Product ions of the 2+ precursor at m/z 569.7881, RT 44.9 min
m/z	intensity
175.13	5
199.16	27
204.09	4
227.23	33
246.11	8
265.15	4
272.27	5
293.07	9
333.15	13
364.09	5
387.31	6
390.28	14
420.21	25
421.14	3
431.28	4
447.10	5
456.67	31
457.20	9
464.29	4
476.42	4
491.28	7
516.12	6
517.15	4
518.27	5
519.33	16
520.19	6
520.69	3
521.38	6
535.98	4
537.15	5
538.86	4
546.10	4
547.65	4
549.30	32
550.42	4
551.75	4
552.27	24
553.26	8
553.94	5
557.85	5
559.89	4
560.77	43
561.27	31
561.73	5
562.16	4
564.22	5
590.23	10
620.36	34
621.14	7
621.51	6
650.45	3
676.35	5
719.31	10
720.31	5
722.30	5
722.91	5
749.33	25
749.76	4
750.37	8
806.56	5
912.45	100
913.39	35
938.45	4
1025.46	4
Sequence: LLYEAESSAR, high, 99%
Calculated mass: 1137.5666 Da
Explained intensity: 66%
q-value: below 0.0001
Species: Prymnesium parvum
Neutral mass: 1137.562 Da
Order not fixed by the main ion series: none
Labelled peaks:
175.13	5	y1
199.16	27	a2
204.09	4	?
227.23	33	b2
246.11	8	y2
265.15	4	?
272.27	5	?
293.07	9	?
333.15	13	y3
364.09	5	?
387.31	6	?
390.28	14	b3
420.21	25	y4
421.14	3	y4 isotope
431.28	4	?
447.10	5	?
456.67	31	y8 2+
457.20	9	?
464.29	4	?
476.42	4	?
491.28	7	a4
516.12	6	?
517.15	4	?
518.27	5	?
519.33	16	b4
520.19	6	b4 isotope
520.69	3	?
521.38	6	?
535.98	4	?
537.15	5	?
538.86	4	?
546.10	4	?
547.65	4	?
549.30	32	y5
550.42	4	y5 isotope
551.75	4	?
552.27	24	?
553.26	8	?
553.94	5	?
557.85	5	?
559.89	4	?
560.77	43	p-H2O 2+
561.27	31	?
561.73	5	?
562.16	4	?
564.22	5	?
590.23	10	b5
620.36	34	y6
621.14	7	?
621.51	6	?
650.45	3	?
676.35	5	?
719.31	10	b6
720.31	5	b6 isotope
722.30	5	?
722.91	5	?
749.33	25	y7
749.76	4	?
750.37	8	?
806.56	5	?
912.45	100	y8
913.39	35	y8 isotope
938.45	4	?
1025.46	4	y9

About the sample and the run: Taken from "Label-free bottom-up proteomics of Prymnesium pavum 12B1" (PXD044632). Sample source (organism): Prymnesium parvum. Sample details: strain: 12B1; material: lyophilized cell pellet; extract: tryptic peptides (urea/SDS lysate). Peptides were produced with trypsin as the protease. For these measurements the instrument was Orbitrap Fusion and fragmentation was done by CID. The fragment scans are low resolution (about ±0.5 m/z).